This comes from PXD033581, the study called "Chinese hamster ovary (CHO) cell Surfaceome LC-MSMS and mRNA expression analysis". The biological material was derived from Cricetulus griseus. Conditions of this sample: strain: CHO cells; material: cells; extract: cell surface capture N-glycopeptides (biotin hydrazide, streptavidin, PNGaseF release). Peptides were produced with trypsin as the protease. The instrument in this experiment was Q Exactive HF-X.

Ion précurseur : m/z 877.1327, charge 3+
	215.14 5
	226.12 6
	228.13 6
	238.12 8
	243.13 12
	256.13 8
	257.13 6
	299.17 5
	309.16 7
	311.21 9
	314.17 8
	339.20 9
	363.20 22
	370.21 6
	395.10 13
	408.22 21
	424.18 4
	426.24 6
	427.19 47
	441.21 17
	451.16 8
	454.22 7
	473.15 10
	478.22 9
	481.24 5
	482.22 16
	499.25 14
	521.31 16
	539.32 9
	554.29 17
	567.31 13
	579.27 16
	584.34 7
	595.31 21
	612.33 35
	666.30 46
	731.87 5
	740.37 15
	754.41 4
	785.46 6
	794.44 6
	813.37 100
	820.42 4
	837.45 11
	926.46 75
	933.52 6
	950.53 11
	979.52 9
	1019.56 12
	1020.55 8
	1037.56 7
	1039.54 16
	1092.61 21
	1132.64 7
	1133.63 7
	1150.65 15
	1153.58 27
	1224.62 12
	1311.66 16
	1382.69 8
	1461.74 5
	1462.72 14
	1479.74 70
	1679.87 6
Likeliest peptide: LEAANLPAGISLPASANLLFSTN[+0.9840]STR (prob. 0.99)
Theoretical neutral mass: 2628.3759 Da
Error: +0.1 ppm
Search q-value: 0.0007
Measured neutral mass: 2628.376 Da
Order taken from the database: L1-E2, A4-N5, P7-G9, S24-R26
Peak assignments: [(215.14, "a2"), (226.12, "PAG internal"), (228.13, "NL internal"), (238.12, "PAS-H2O internal"), (243.13, "b2"), (256.13, "PAS internal"), (257.13, "AAN internal"), (299.17, "ANL internal"), (314.17, "b3"), (339.20, "LPAG internal"), (363.20, "y3"), (370.21, "AANL internal"), (426.24, "PAGIS internal"), (441.21, "PASAN internal"), (478.22, "y4"), (482.22, "b5-NH3"), (499.25, "b5"), (539.32, "PAGISL internal"), (554.29, "PASANL internal"), (579.27, "y5"), (584.34, "a6"), (595.31, "b6-NH3"), (612.33, "b6"), (666.30, "y6"), (740.37, "y14++"), (813.37, "y7"), (820.42, "b9-NH3"), (837.45, "b9"), (926.46, "y8"), (950.53, "b10"), (1019.56, "b11-H2O"), (1037.56, "b11"), (1039.54, "y9"), (1132.64, "b12-H2O"), (1133.63, "b12-NH3"), (1150.65, "b12"), (1153.58, "y10"), (1224.62, "y11"), (1311.66, "y12"), (1382.69, "y13"), (1461.74, "y14-H2O"), (1462.72, "y14-NH3"), (1479.74, "y14"), (1679.87, "y16")]